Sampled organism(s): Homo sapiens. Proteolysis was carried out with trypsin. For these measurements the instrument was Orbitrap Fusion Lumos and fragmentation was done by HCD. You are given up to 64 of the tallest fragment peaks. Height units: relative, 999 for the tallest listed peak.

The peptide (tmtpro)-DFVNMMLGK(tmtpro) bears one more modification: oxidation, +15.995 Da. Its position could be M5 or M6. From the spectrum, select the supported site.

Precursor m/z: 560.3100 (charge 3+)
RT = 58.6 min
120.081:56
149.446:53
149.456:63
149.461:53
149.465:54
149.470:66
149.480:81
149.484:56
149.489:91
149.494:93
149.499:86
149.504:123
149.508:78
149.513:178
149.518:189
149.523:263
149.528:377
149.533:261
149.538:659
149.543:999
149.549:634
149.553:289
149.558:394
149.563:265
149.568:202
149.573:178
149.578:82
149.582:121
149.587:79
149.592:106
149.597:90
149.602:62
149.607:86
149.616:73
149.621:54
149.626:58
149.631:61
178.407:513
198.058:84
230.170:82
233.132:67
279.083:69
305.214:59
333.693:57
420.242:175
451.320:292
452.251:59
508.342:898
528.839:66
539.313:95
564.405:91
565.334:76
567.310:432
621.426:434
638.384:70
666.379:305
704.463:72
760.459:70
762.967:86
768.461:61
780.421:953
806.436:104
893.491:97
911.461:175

y4 at 768.461 and b5 at 911.461 can be matched with the modification on M6, but not with it on M5. So it is M6: (tmtpro)-DFVNMM(ox)LGK(tmtpro).

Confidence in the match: near certain, 99%
Identified fragments:
ion	m/z
Imm-F	120.081
tag ion	305.214
b1	420.242
y1	451.320
y2	508.342
a2	539.313
b2	567.310
y3	621.426
a3	638.384
b3	666.379
y4-CH4SO	704.463
y4	768.461
b4	780.421
b5	911.461